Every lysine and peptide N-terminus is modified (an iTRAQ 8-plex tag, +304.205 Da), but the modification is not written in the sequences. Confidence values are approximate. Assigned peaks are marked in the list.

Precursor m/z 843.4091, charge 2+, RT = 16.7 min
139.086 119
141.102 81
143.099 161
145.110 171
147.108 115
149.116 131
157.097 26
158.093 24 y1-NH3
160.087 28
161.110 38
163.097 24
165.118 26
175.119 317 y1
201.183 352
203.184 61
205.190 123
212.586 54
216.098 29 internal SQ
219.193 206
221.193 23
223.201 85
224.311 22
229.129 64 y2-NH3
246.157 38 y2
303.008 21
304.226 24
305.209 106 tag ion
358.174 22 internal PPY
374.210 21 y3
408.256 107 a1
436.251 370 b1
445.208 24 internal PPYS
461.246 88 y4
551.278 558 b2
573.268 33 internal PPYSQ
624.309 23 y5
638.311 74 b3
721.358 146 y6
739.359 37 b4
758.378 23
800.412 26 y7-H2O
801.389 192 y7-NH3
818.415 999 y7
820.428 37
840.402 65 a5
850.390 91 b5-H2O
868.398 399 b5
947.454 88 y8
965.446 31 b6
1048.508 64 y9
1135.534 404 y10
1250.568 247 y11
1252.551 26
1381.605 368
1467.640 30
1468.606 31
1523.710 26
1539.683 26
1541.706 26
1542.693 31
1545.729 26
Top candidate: MDSTEPPYSQAR, probability 0.99
Modified residues: only the fixed ones
Molecular formula: C64[13C]7H112N19[15N]O25S
Calculated mass: 1684.8033 Da
Explained intensity: 65%
Cleavages seen: 11 of 11
Residues the ladder does not order: none

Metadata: Origin (species): Acanthochromis polyacanthus. Sample conditions: material: whole brain; time: juvenile, 5 weeks old; extract: protein, tryptic peptides, SCX fractionated; mixed channels: control and elevated CO2 (short-term, long-term, inter-generational) for sensitive and tolerant parental phenotypes. Digestion protease: trypsin. Analysis was carried out on Q Exactive HF.